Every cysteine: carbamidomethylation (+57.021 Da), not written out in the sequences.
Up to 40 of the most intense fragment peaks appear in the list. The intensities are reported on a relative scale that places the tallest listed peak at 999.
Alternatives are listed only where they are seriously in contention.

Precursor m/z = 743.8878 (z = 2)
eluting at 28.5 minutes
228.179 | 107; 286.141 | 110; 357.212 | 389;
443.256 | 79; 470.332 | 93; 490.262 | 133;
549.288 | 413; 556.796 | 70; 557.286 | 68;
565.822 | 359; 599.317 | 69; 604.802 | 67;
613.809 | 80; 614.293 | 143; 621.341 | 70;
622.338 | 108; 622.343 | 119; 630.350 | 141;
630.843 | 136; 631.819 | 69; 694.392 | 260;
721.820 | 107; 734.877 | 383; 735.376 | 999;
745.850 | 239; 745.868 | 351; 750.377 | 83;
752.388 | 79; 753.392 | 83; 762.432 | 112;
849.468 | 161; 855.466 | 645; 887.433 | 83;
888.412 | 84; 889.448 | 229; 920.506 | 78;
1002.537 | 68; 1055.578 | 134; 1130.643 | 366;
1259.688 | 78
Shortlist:
1. QDIQIHYVSLDR - confident, 99%
Molecular formula: C65H103N19O21
Backbone bonds with an ion: 6 of 11
Fragment assignments:
ion	m/z
y4	490.262
y9-H2O++	556.796
y9-NH3++	557.286
b10++	599.317
y10++	622.343
parent-H2O++	734.877
b6	735.376
y6	752.388
y7	889.448
y8	1002.537
Further peaks fit a co-eluting peptide: VKEPIASEYPLIK [z=2] - b3 357.212, y4 470.332, y7 849.468, y8 920.506, y10 1130.643, y11 1259.688

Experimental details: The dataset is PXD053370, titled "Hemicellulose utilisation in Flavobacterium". The sample was prepared from Flavobacterium sp. F52. Conditions of this sample: material: whole cells; medium: minimal A medium with glucose. Protein cleavage by trypsin. Spectra were acquired on Orbitrap Fusion.